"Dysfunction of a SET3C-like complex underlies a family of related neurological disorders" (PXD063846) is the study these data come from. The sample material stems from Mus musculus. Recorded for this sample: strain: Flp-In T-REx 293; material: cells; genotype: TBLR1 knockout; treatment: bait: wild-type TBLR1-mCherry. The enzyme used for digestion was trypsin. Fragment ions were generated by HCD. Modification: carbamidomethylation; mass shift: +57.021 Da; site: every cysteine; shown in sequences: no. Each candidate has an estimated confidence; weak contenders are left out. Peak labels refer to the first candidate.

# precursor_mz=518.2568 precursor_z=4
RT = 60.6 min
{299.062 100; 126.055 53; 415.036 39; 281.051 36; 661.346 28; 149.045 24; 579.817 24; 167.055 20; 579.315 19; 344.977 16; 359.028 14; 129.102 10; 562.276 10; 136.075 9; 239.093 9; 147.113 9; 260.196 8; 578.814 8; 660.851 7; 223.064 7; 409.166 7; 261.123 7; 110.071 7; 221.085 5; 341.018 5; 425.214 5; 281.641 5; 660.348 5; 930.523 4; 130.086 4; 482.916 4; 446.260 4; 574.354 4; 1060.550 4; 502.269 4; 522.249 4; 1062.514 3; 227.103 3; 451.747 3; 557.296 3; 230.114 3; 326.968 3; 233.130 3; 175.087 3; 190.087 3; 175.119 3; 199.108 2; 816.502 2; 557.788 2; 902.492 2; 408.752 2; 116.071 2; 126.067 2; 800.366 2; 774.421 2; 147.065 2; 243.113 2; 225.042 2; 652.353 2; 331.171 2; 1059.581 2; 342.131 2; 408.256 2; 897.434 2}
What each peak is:
imm H 110.071
imm Y 136.075
y1 175.119
y4++ 281.641
y5++ 331.171
y3 425.214
y8++ 451.747
y9++ 502.269
y10-H2O++ 557.296
y10-NH3++ 557.788
y4 562.276
y5 661.346
y6 774.421
y8 902.492
Putative IDs:
1. (fo)-CVHIWNTQTGALVHSYR: outside chance, 35%